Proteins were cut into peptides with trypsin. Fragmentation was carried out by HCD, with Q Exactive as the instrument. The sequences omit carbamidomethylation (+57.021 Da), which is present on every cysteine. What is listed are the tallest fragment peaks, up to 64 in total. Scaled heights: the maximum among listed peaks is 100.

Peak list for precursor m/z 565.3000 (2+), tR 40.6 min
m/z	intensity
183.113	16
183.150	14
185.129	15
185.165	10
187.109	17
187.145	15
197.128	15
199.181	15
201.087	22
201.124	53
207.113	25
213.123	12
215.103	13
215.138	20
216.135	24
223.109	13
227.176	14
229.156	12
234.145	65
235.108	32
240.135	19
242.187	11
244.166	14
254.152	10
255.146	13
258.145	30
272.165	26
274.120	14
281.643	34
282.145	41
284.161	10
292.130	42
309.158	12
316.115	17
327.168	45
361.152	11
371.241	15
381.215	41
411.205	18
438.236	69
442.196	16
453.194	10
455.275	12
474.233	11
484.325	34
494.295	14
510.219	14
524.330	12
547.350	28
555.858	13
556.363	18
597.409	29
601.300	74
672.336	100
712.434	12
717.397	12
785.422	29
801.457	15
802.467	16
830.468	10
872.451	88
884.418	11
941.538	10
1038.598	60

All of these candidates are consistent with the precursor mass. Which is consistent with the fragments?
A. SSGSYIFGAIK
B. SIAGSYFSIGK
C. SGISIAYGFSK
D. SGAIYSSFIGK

Select C (SGISIAYGFSK).

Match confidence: confident, 99%
Marked peaks: y2-H2O 216.135, y2 234.145, b3-H2O 240.135, b3 258.145, int AYG 292.130, b4-H2O 327.168, y3 381.215, y4 438.236, y5 601.300, y6 672.336, y7 785.422, y8 872.451